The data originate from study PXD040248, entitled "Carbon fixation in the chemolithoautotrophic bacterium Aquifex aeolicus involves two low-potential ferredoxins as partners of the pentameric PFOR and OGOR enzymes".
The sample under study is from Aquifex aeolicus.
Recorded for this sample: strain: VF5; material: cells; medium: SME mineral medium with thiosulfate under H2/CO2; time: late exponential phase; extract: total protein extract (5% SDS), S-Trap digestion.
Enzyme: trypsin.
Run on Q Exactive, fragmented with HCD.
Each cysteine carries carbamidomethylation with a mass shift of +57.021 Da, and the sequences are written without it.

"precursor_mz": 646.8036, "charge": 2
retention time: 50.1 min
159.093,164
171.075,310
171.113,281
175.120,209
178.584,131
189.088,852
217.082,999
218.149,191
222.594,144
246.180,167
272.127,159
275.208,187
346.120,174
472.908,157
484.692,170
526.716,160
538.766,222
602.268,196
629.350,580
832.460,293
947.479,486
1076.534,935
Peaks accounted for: 217.082 = b2, 1076.534 = y8, 189.088 = a2, 629.350 = y5-NH3, 947.479 = y7, 832.460 = y6, 538.766 = y8^2, 275.208 = y2, 346.120 = b3, 159.093 = imm W
Best hit: SEEDWEEIKK 90%
Modifications: none
Monoisotopic mass: 1291.5932 Da
Mass error: -0.4 ppm
Backbone bonds with an ion: 4 of 9
Source protein: Reverse gyrase 1 (rgy1, O67037)
Organism: Aquifex aeolicus
Observed mass: 1291.593 Da
Order not fixed by the main ion series: S1-E2, W5-I8